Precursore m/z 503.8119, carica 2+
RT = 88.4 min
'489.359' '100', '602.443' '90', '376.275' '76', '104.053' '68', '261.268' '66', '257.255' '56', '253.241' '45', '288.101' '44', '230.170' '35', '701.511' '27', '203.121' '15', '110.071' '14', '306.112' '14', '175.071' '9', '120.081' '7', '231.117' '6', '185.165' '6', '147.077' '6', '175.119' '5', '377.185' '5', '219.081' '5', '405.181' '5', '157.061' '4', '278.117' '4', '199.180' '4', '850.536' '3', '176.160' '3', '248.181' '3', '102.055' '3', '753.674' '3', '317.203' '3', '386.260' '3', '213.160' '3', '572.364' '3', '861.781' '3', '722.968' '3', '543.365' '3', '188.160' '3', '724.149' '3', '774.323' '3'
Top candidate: SSMVIIK[+229.1629] (confidence 0.98)
Mods: a TMT 6/10/11-plex tag on K7
Molecular formula: C42[13C]4H84N9[15N]O12S
Monoisotopic mass: 1005.6095 Da
Explained intensity: 69%
Bond coverage: 5 of 6
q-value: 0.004
Neutral mass: 1005.609 Da
Order not shown by the fragments: none
Explained peaks: 489.359 (y2) | 602.443 (y3) | 376.275 (y1) | 104.053 (Imm-M) | 288.101 (b3-H2O) | 230.170 (intact tag) | 701.511 (y4) | 203.121 (int MV-CO) | 306.112 (b3) | 175.071 (b2) | 231.117 (int MV) | 185.165 (int VI-CO) | 147.077 (a2) | 377.185 (a4) | 219.081 (int SM) | 405.181 (b4) | 157.061 (b2-H2O) | 278.117 (a3) | 213.160 (int VI)

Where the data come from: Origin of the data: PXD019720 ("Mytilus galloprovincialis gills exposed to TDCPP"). The specimen is from Mytilus galloprovincialis. The sample: run type: fraction series; material: gills; mixed conditions: control, solvent control (acetone) and TDCPP 10 µg/L at 7 and 28 days; extract: high pH reversed-phase peptide fraction; fraction: fraction 4. Proteins were proteolysed with trypsin. Spectra were acquired on LTQ Orbitrap Elite.